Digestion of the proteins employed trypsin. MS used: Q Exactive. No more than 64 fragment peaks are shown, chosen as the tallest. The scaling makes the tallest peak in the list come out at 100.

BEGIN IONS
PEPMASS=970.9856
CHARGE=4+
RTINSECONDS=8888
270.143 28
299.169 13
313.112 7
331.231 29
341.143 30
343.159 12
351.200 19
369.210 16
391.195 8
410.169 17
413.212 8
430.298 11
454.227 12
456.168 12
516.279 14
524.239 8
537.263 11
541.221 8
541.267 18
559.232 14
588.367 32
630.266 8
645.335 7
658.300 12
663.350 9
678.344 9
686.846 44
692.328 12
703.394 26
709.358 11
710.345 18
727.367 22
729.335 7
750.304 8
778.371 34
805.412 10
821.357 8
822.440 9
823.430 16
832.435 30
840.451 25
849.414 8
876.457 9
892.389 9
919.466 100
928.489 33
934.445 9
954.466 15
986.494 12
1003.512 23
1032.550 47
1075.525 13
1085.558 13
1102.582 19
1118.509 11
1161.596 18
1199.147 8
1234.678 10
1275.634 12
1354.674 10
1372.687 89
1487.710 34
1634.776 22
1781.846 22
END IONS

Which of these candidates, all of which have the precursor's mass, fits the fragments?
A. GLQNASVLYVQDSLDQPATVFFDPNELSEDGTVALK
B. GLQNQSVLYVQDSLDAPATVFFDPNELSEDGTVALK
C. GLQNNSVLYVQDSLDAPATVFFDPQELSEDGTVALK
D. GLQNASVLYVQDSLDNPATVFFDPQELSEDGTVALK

Choice B, GLQNQSVLYVQDSLDAPATVFFDPNELSEDGTVALK.

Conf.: 99%
Peaks accounted for: 270.143 -> int. PAT, 299.169 -> b3, 331.231 -> y3, 341.143 -> int. PNE, 343.159 -> int. VQD, 369.210 -> int. PATV, 391.195 -> int. YVQ, 410.169 -> int. FFD, 413.212 -> b4, 430.298 -> y4, 454.227 -> int. PNEL, 456.168 -> int. DPNE, 516.279 -> int. PATVF, 524.239 -> b5-NH3, 541.267 -> b5, 588.367 -> y6, 686.846 -> y13²⁺, 703.394 -> y7, 709.358 -> b7-H2O, 710.345 -> b7-NH3, 727.367 -> b7, 822.440 -> b8-H2O, 823.430 -> b8-NH3, 832.435 -> y8, 840.451 -> b8, 919.466 -> y9, 986.494 -> b9-NH3, 1003.512 -> b9, 1032.550 -> y10, 1075.525 -> y20²⁺, 1085.558 -> b10-NH3, 1102.582 -> b10, 1161.596 -> y11, 1275.634 -> y12, 1354.674 -> y13-H2O, 1372.687 -> y13, 1487.710 -> y14, 1634.776 -> y15, 1781.846 -> y16